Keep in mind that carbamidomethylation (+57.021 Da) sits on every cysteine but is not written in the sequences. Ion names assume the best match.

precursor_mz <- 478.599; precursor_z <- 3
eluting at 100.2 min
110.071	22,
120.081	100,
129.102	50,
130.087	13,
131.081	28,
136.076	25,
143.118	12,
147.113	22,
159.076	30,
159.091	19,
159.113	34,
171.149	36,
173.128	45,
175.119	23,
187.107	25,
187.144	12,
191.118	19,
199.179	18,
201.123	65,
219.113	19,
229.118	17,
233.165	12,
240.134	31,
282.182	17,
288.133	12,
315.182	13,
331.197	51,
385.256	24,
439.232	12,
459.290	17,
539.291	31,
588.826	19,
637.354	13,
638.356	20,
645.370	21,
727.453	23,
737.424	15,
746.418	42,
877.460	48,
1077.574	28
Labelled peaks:
  129.102 y1-H2O
  130.087 y1-NH3
  131.081 a2
  147.113 y1
  159.076 b2
  159.091 imm W
  240.134 b3-H2O
  331.197 y3
  439.232 y7^2+
  459.290 y4
  539.291 y9^2+
  588.826 y10^2+
  638.356 y11^2+
  645.370 y5
  746.418 y6
  877.460 y7
  1077.574 y9
Call: ASVVSLMTWKPSK
Confidence: near certain, 99%
Close rivals: none close
Molecular formula: C65H108N16O18S | Observed mass: 1432.775 Da

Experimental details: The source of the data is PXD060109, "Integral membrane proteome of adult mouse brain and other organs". The sample originates from Mus musculus. Conditions of this sample: genotype: wild type; material: spleen; extract: integral membrane fraction (carbonate-extracted); time: adult. Protein digestion was performed with trypsin.